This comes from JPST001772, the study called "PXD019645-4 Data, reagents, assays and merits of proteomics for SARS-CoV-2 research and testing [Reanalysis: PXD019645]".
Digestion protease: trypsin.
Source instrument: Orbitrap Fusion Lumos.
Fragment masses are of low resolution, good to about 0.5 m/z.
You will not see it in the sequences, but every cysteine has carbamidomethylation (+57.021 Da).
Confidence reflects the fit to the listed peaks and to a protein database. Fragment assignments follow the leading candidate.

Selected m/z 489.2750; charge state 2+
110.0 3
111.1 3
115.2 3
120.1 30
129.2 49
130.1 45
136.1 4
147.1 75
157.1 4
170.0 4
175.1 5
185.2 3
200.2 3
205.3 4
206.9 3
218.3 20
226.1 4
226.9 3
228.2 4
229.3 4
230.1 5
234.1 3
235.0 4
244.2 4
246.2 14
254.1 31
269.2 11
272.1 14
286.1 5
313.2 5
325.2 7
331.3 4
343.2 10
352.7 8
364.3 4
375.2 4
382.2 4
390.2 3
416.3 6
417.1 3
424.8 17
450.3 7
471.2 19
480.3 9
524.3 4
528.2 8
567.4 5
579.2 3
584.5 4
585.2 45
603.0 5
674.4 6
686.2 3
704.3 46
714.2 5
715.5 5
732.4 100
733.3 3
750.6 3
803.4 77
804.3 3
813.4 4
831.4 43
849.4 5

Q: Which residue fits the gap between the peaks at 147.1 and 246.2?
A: The gap comes to 99.1. The residue that fits is valine (V), residue mass 99.1.

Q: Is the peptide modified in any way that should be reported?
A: No.

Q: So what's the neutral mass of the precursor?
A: 976.535 Da, the result of (m/z minus 1.00728) times 2.

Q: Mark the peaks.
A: 732.4 -> b6; 147.1 -> y1; 129.2 -> y1-H2O; 585.2 -> b5; 831.4 -> b7; 120.1 -> imm(F); 424.8 -> y7^2; 246.2 -> y2; 269.2 -> b2-NH3; 480.3 -> precursor-H2O^2; 450.3 -> y4; 674.4 -> y6-H2O; 286.1 -> b2; 567.4 -> b5-H2O; 813.4 -> b7-H2O; 375.2 -> y3-H2O; 228.2 -> y2-H2O; 382.2 -> b3-NH3; 733.3 -> b6 M+1; 579.2 -> y5

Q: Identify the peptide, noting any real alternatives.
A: ERLEGFVK
Estimated probability: 99%